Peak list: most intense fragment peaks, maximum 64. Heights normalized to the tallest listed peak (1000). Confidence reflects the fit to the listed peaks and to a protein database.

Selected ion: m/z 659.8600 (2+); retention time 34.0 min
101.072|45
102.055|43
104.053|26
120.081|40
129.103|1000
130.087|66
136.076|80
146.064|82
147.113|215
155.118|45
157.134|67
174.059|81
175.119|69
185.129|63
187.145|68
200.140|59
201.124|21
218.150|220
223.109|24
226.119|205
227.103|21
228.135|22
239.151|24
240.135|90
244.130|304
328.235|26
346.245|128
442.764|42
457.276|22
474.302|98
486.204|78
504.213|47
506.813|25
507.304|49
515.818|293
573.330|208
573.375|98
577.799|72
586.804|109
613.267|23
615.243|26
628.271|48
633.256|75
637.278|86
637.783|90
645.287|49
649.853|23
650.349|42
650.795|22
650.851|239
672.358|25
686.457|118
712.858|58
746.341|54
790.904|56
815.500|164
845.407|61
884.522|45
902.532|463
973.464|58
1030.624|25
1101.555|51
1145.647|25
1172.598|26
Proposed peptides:
1. [+42.0106]-MDKSELVQKAK [0.90]
Calculated monoisotopic mass: 1317.6962 Da
Intensity explained: 79%
Organism: Homo sapiens
Measured neutral mass: 1317.705 Da
Order taken from the database: none
Ion assignments: y1 (147.113); y2 (218.150); y3 (346.245); y4 (474.302); y5 (573.375); y6 (686.457); y7 (815.500); y8 (902.532); y9 (1030.624); y9^2+ (515.818); y10 (1145.647); y10^2+ (573.330); b1 (174.059); b4 (504.213); b5 (633.256); b6 (746.341); b7 (845.407); b8 (973.464); b9 (1101.555); b10 (1172.598); b10^2+ (586.804); y1-18 (129.103); y1-17 (130.087); y2-18 (200.140); y2-17 (201.124); y3-18 (328.235); y4-17 (457.276); y8-18 (884.522); y8-18^2+ (442.764); y9-18^2+ (506.813); y9-17^2+ (507.304); b4-18 (486.204); b5-18 (615.243); b10-18^2+ (577.799); a1 (146.064); parent-18^2+ (650.851); int VQ (228.135); int DK (244.130); immonium Q (101.072); immonium E (102.055); immonium M (104.053)

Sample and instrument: Species: Homo sapiens. Experimental condition: strain: K562; material: cytoplasmic fraction; extract: total protein; method: nanoLC-MS/MS Q Exactive Plus, data-dependent. Fragmentation technique: HCD.